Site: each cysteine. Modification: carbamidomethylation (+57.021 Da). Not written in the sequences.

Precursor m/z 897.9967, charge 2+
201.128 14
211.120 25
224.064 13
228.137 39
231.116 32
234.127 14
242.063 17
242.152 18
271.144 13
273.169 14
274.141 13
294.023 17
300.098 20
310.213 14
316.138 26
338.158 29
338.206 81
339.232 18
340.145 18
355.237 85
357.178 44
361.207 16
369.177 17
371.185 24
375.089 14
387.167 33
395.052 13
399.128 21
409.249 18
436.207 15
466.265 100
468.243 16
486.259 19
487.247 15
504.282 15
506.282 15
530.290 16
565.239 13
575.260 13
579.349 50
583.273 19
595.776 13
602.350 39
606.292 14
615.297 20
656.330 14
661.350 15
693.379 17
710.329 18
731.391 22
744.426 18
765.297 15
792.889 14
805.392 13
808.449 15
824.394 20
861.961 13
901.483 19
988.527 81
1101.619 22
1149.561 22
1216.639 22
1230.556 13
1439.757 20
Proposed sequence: [Gln->pyro-Glu]-QLLQLDISGLEVNLEK
Reliability: 99%
Mods: cyclisation to pyroglutamate on the N-terminus; Error: +0.8 ppm; Explained intensity: 34%; Backbone bonds with an ion: 7 of 15; Source protein: Small ribosomal subunit protein uS17m (MRPS17, Q03246); Stretches of unproven order: Q1-L3, S8-L10, V12-K16
Marked peaks: y5 = 602.350, y6 = 731.391, y9 = 988.527, y10 = 1101.619, y11 = 1216.639, b3 = 338.206, b4 = 466.265, b5 = 579.349, y4-NH3 = 486.259, y13-H2O = 1439.757, a3 = 310.213, internal QLD = 357.178

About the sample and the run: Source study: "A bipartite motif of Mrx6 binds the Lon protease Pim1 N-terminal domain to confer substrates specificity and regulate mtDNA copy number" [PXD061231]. Sample organism: Saccharomyces cerevisiae. Recorded for this sample: material: mitochondria. The digest was prepared with trypsin. Tandem mass spectra were obtained on impact II. Fragment peaks have been charge-reduced to 1+ wherever their charge could be determined.